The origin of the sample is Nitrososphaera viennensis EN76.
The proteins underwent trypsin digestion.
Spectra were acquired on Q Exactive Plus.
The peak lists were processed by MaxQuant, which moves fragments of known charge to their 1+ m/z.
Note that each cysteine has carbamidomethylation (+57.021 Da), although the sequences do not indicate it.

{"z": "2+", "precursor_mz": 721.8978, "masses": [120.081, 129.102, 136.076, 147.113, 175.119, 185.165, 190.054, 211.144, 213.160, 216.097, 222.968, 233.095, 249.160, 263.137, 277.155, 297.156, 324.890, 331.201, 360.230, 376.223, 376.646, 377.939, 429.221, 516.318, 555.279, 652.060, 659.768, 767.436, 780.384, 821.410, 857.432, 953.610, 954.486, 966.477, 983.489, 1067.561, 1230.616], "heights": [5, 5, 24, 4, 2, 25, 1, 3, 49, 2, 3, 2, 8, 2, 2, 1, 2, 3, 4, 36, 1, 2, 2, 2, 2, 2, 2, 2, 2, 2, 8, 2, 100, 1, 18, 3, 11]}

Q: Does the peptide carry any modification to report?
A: No, there is none to report.

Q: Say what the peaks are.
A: {"175.119": "y1 +R", "516.318": "y4 +VLE", "857.432": "y7 +PED", "429.221": "y7^2+", "954.486": "y8 +P", "1067.561": "y9 +L", "213.160": "b2 +IV", "376.223": "b3 +Y", "185.165": "a2", "211.144": "int(LP)", "249.160": "int(YL-CO)", "263.137": "int(VY)", "277.155": "int(YL)", "136.076": "Y immonium"}

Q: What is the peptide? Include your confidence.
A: IVYLPPEDVLER
Confidence: 99%

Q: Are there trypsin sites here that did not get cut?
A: It has none.

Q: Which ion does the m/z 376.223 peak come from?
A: The identity of the m/z 376.223 peak is b3: the first 3 residues (IVY), charge 1+.